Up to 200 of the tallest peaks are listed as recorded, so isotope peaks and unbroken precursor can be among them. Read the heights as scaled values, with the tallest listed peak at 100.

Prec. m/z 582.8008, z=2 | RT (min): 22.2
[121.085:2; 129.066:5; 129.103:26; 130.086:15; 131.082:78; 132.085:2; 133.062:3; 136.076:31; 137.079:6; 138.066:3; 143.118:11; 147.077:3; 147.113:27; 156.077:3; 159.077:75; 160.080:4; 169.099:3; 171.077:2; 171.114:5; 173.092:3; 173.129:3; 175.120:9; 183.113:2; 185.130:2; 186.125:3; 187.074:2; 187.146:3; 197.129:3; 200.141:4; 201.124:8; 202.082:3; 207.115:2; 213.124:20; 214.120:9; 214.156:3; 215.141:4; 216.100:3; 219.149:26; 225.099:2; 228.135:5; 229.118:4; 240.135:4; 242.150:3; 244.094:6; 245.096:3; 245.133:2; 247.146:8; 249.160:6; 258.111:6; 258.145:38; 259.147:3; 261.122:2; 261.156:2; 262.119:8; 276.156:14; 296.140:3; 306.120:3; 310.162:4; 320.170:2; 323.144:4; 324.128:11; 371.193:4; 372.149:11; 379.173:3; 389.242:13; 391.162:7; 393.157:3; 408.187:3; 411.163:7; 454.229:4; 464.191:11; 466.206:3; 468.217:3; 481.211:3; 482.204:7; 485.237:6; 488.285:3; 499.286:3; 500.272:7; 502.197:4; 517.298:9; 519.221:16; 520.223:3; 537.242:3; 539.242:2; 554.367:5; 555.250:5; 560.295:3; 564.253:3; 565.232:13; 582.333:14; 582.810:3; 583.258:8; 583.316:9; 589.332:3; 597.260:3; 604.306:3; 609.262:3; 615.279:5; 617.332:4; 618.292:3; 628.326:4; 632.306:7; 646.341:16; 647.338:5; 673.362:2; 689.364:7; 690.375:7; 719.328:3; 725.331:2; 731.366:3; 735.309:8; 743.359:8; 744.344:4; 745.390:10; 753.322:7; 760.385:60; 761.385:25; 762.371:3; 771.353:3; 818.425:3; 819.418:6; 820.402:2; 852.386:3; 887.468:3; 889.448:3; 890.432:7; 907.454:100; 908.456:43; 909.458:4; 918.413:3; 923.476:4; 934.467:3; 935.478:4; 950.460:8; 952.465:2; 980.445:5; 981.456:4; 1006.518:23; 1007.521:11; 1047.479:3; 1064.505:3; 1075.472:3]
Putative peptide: SAVFNEQIEK - 99%
Modifications: none
Molecular formula: C51H81N13O18
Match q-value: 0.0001
Order not fixed by the main ion series: S1-A2
Fragment matches: [(907.454, "y7"), (131.082, "a2"), (159.077, "b2"), (760.385, "y6"), (908.456, "y7 iso1"), (258.145, "b3"), (147.113, "y1"), (129.103, "y1-H2O"), (219.149, "int VF-CO"), (761.385, "y6 iso1"), (1006.518, "y8"), (646.341, "y5"), (519.221, "int FNEQ"), (130.086, "y1-NH3"), (276.156, "y2"), (389.242, "y3"), (143.118, "int AV-CO"), (1007.521, "y8 iso1"), (517.298, "y4"), (262.119, "int FN"), (247.146, "int VF"), (743.359, "y6-NH3"), (890.432, "y7-NH3"), (391.162, "int FNE"), (500.272, "y4-NH3"), (244.094, "int NE"), (485.237, "int NEQI"), (258.111, "int EQ"), (647.338, "y5 iso1"), (171.114, "int AV"), (371.193, "int EQI"), (454.229, "y7++"), (909.458, "y7 iso2"), (628.326, "y5-H2O"), (240.135, "b3-H2O"), (160.080, "b2 iso1"), (889.448, "b8"), (242.150, "int QI"), (499.286, "y4-H2O"), (216.100, "int NE-CO"), (259.147, "b3 iso1"), (520.223, "int FNEQ iso1"), (214.156, "int QI-CO"), (132.085, "a2 iso1")]

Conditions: Experimental condition: organism: Plasmodium falciparum; strain: NF54; extract: streptavidin pull-down of biotinylated proteins; method: nanoLC-MS/MS Orbitrap Exploris 480 DDA positive mode. Enzyme used for proteolysis: trypsin. Fragmentation used: HCD.